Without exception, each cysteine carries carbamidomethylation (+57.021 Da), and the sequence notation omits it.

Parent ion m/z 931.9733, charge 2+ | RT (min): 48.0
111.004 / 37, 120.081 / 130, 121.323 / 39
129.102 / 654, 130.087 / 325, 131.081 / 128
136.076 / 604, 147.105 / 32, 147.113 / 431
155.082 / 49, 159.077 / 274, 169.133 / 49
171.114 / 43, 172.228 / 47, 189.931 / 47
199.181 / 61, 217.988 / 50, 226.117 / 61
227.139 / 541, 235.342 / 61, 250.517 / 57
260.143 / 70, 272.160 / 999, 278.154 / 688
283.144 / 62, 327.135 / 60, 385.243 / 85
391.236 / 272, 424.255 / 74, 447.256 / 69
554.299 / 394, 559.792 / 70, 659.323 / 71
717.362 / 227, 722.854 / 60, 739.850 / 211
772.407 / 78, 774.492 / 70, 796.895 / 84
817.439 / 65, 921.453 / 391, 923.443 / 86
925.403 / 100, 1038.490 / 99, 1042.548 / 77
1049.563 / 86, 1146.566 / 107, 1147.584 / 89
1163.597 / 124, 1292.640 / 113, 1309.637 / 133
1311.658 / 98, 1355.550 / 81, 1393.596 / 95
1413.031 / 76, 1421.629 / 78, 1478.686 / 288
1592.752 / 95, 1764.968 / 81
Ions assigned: 147.113: y1 +K | 278.154: y2 +M | 391.236: y3 +I | 554.299: y4 +Y | 717.362: y5 +Y | 921.453: y7 +GF | 1049.563: y8 +K | 1163.597: y9 +N | 1292.640: y10 +E | 1478.686: y12 +GE | 739.850: y12++ | 159.077: b2 +SA | 272.160: b3 +L | 385.243: b4 +L | 1146.566: b11 | 1309.637: b12 +Y | 129.102: y1-H2O | 130.087: y1-NH3 | 260.143: y2-H2O | 424.255: b5-H2O | 131.081: a2 | 923.443: precursor-NH3++ | 171.114: int. LG | 327.135: int. YY | 120.081: immonium F | 136.076: immonium Y
Top hit: SALLGEENKGFYYIMK
ID confidence: 99%
Mods: none
Calculated mass: 1861.9284 Da
Share of listed intensity explained: 72%
Organism: Homo sapiens

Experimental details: The sample is from Homo sapiens. How were the ions fragmented? By HCD.